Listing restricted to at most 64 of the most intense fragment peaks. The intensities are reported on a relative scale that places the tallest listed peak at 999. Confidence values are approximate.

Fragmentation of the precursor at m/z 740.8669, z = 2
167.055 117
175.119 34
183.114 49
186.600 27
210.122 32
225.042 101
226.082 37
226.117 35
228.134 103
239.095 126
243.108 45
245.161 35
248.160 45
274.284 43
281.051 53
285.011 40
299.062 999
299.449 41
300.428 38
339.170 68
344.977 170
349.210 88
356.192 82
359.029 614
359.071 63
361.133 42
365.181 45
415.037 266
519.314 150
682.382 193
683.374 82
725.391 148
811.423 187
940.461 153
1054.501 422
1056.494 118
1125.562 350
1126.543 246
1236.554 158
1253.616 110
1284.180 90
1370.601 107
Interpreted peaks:
248.160,y2
349.210,y3
519.314,y5
682.382,y6
811.423,y7
940.461,y8
1054.501,y9
1125.562,y10
1253.616,y11
228.134,b2
356.192,b3
1236.554,y11-NH3
210.122,b2-H2O
339.170,b3-NH3
Proposed peptides: {"LNQANEEYGLTTK": 0.99}
Monoisotopic mass: 1479.7205 Da | Precursor mass error: -0.9 ppm | Share of listed intensity explained: 36% | Bonds covered: 9 of 12 | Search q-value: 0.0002 | Taxon: Candida albicans | Stretches of unproven order: L1-N2, G9-L10, T12-K13

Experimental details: The sample was taken from Candida albicans. Recorded for this sample: strain: T0; genotype: wild type; material: cells; medium: YPD; time: exponential phase (OD 1.0-1.5). The proteins were cleaved with trypsin. Instrument = Q Exactive.